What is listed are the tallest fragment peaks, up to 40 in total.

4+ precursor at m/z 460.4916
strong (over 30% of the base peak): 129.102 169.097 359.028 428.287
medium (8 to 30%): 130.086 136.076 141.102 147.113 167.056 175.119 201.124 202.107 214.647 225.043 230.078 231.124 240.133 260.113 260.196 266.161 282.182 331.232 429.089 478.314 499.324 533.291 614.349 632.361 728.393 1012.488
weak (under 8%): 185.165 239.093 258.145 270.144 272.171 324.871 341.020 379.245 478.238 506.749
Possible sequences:
#1 KHIVGM[+15.9949]TGDGVNDAPALK	0.99
Formula: C78H131N23O26S
Calculated mass: 1837.9356 Da
Precursor mass error: +0.9 ppm
Matched intensity: 45%
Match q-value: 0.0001
Measured neutral mass: 1837.937 Da
Residues whose order the peaks leave open: K1-H2, G5-D9
Peaks accounted for:
ion	m/z
y4	428.287
y1-H2O	129.102
y1	147.113
y2	260.196
y5	499.324
PAL internal	282.182
b2	266.161
APA internal	240.133
y3	331.232
y6	614.349
y1-NH3	130.086
y4++	214.647
GDG internal	230.078
y7	728.393
b10	1012.488
b4	478.314
b3	379.245
b9++	478.238
b10++	506.749

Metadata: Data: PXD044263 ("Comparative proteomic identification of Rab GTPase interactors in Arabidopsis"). Biological source: Arabidopsis thaliana. The study sought candidate interactors of post-Golgi Rab GTPases in Arabidopsis roots. GFP-tagged RAB-A5c, RAB-A2a and RAB-G3f were pulled down with anti-GFP beads from crosslinked microsomes, with untagged wild-type Col-0 plants as control, about three replicates per line. Interactor lists were ranked by comparing the proteomes. Conditions of this sample: strain: Col-0; material: roots; treatment: naphthyl acetic acid; dose: 5 µM; time: 3 days after treatment (17 days growth); medium: 0.3x Murashige and Skoog, 1% sucrose, liquid; extract: anti-GFP co-immunoprecipitation of crosslinked microsomes. Protease: trypsin. Mass spectrometer: Q Exactive.